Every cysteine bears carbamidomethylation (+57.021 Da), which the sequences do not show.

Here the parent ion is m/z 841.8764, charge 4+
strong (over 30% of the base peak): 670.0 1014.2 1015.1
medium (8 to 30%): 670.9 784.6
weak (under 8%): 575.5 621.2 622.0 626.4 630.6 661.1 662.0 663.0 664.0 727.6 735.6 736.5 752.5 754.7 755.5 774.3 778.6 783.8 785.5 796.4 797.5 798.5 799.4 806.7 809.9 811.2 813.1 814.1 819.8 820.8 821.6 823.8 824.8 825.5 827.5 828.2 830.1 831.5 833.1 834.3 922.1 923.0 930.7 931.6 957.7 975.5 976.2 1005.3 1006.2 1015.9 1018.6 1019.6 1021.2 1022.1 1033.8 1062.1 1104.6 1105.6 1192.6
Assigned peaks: none made
Peptide candidates: unknown

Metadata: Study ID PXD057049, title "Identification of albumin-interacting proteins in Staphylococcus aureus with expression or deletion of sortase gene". The biological material was derived from Staphylococcus aureus. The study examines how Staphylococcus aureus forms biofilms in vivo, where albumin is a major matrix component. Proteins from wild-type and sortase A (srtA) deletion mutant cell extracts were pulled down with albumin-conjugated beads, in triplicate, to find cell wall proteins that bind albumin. Sample conditions: genotype: srtA deletion; treatment: albumin bait; extract: albumin pull-down. The digest was prepared with trypsin. Data were collected with CID fragmentation on LTQ Orbitrap Elite. Fragment masses are of low resolution, good to about 0.5 m/z.